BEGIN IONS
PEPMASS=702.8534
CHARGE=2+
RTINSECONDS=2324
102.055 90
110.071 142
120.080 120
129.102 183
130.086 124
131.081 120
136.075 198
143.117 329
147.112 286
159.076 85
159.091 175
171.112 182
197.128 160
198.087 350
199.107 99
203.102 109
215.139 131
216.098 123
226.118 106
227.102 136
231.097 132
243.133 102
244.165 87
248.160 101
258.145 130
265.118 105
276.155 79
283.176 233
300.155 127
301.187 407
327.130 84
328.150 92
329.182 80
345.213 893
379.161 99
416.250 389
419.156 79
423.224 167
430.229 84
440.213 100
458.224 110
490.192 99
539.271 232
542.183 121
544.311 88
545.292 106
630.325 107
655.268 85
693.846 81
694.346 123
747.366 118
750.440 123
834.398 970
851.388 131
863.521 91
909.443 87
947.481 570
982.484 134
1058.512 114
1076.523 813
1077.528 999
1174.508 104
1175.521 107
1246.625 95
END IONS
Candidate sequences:
  GTGIELSW(+15.99)EAPTK, 45%
  GTGIEISW(+15.99)EAPTK, 45%
Mass alone cannot separate the I and L versions.
Neutral mass: 1403.692 Da
Annotated peaks (top candidate): 1077.53 (y9+ isotope); 834.40 (y7+); 345.21 (y3+); 1076.52 (y9+); 947.48 (y8+); 301.19 (a4+); 416.25 (y4+); 198.09 (b3-H2O+); 143.12 (internal GI-CO); 147.11 (y1+); 129.10 (y1-H2O+); 171.11 (internal GI); 159.09 (immonium W); 215.14 (internal IE-CO); 300.16 (internal GIE); 130.09 (y1-NH3+); 216.10 (b3+); 694.35 (precursor-NH3++); 131.08 (a2+); 747.37 (y6+); 1058.51 (y9-H2O+); 458.22 (b5+); 545.29 (y5+); 243.13 (internal IE); 248.16 (y2+); 440.21 (b5-H2O+); 490.19 (internal SW(+15.99)EA); 199.11 (internal PT); 1246.63 (y11+); 102.06 (immonium E); 159.08 (b2+); 430.23 (a5+); 693.85 (precursor-H2O++); 329.18 (b4+); 419.16 (internal SW(+15.99)E)

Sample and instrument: The sample material stems from Prevotella intermedia ATCC 25611 = DSM 20706. Sample conditions: strain: ATCC 25611. Protein cleavage by trypsin. For these measurements the instrument was Orbitrap Fusion Lumos.